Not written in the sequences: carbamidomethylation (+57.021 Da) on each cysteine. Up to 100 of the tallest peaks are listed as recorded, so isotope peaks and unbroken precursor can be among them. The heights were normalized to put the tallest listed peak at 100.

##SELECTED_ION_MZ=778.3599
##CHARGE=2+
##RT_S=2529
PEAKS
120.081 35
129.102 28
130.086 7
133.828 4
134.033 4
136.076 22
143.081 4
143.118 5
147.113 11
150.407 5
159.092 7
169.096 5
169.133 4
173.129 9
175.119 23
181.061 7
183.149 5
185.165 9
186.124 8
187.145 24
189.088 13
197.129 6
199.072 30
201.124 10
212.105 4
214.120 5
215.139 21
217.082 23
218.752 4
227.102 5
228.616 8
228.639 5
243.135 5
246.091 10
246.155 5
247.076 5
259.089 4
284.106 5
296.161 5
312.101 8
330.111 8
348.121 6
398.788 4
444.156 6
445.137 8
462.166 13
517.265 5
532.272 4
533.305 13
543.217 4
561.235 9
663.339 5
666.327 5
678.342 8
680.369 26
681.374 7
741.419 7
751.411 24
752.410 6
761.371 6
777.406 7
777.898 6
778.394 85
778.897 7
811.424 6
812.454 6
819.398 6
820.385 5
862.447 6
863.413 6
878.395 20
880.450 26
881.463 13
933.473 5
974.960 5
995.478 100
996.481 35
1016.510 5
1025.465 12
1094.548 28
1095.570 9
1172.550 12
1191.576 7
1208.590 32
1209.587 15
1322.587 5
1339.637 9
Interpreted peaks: 995.478 (y(9)+), 996.481 (y(9)+ M+1), 120.081 (imm F), 1208.590 (y(11)+), 199.072 (b(2)-H2O+), 1094.548 (y(10)+), 880.450 (y(8)+), 680.369 (y(6)+), 751.411 (y(7)+), 175.119 (y(1)+), 217.082 (b(2)+), 1209.587 (y(11)+ M+1), 462.166 (b(4)+), 533.305 (y(5)+), 189.088 (a(2)+), 201.124 (int(SL)), 246.091 (int(MN)), 561.235 (b(5)+), 1339.637 (y(12)+), 173.129 (int(SL-CO)), 445.137 (b(4)-NH3+), 330.111 (b(3)-H2O+), 186.124 (int(NV-CO)), 1191.576 (y(11)-NH3+), 681.374 (y(6)+ M+1), 862.447 (y(8)-H2O+), 444.156 (b(4)-H2O+), 752.410 (y(7)+ M+1), 348.121 (b(3)+), 214.120 (int(NV)), 663.339 (y(6)-NH3+), 246.155 (y(2)+), 543.217 (b(5)-H2O+)
Assignment: (+42.01)-SSMNVDEAFSSLAR
Confidence: 80%
Other candidates: other (prob. 20%)

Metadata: Organism(s): Homo sapiens. Experimental condition: strain: A431; treatment: BH3-mimetic cocktail (ABT-737 plus S63845); dose: 2.5 µM ABT-737, 0.5 µM S63845. The digesting enzyme was trypsin. Fragmentation was carried out by HCD, with Orbitrap Eclipse as the instrument.